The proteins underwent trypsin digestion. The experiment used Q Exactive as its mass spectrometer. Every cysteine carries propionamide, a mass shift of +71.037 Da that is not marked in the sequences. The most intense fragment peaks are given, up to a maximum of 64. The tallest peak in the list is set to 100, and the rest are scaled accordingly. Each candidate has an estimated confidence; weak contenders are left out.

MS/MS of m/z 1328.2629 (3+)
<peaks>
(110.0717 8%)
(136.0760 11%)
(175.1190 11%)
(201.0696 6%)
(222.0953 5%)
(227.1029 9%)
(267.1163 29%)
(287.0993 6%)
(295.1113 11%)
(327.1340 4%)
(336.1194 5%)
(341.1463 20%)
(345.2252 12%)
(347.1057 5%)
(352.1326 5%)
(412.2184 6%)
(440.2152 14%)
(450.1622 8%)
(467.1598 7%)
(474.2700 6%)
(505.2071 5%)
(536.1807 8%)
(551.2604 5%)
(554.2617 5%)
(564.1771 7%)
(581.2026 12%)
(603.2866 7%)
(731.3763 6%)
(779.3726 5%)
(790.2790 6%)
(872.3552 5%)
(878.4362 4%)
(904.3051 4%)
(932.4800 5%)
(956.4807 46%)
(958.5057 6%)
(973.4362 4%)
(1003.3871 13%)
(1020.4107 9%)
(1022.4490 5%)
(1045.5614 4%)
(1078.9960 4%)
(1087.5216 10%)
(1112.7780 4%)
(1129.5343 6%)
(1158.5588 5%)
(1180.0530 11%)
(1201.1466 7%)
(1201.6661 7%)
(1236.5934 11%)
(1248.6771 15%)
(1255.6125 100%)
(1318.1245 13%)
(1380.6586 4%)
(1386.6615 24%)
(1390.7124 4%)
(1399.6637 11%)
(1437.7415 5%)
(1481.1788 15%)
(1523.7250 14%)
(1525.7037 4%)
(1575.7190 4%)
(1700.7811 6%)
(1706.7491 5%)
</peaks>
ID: MYGDAQENIYYYLTTLNENYHMPAMPQGAEEGIR 99%
Mods: none; Elemental formula: C175H256N44O57S3; Error: +0.5 ppm; Matched intensity: 62%; Backbone bonds with an ion: 21 of 33; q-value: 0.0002; Neutral mass: 3981.767 Da
Fragment ions:
110.0717,H immonium
136.0760,Y immonium
175.1190,y1
267.1163,a2
295.1113,b2
327.1340,internal-YY
336.1194,internal-YGD
345.2252,y3
352.1326,b3
467.1598,b4
474.2700,y4
554.2617,internal-NIYY
603.2866,internal-IYYY
731.3763,y7
956.4807,y9
1022.4490,y18++
1078.9960,y19++
1087.5216,y10
1129.5343,y20++
1158.5588,y11
1180.0530,y21++
1236.5934,y22++
1255.6125,y12
1318.1245,y23++
1386.6615,y13
1399.6637,y24++
1481.1788,y25++
1523.7250,y14